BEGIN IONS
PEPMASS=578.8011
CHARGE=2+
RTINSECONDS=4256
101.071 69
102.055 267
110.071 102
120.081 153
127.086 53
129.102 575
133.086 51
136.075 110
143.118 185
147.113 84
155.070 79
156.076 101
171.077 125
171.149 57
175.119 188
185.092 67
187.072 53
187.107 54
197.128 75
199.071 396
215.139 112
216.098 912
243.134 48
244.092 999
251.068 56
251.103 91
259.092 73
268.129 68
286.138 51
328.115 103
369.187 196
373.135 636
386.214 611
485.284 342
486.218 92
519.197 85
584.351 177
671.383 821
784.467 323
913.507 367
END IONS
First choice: [Carbamidomethyl]-GEEISVVPNR (moderate); else GE[Carbamidomethyl]EISVVPNR (very low)
Neutral mass: 1155.588 Da
Peak labels, assuming the first: 102.055: Imm-E | 175.119: y1+ | 187.107: int. SV | 197.128: int. VP | 215.139: int. EI-CO | 216.098: a2+ | 243.134: int. EI | 244.092: b2+ | 259.092: int. EE | 369.187: y3-NH3+ | 373.135: b3+ | 386.214: y3+ | 485.284: y4+ | 486.218: b4+ | 584.351: y5+ | 671.383: y6+ | 784.467: y7+ | 913.507: y8+

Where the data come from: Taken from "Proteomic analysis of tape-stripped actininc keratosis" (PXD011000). The analysed material came from Homo sapiens. Tape-stripped stratum corneum; RapiGest extraction with sonication and heating, TCEP reduction, iodoacetamide alkylation, trypsin digestion, Oasis HLB desalting; label-free LC-MS/MS on Q Exactive. Sample conditions: material: skin stratum corneum (tape strip); clinical group: normal skin. The peptides result from digestion with trypsin. The peptide ions were fragmented by HCD; the mass spectrometer was Q Exactive.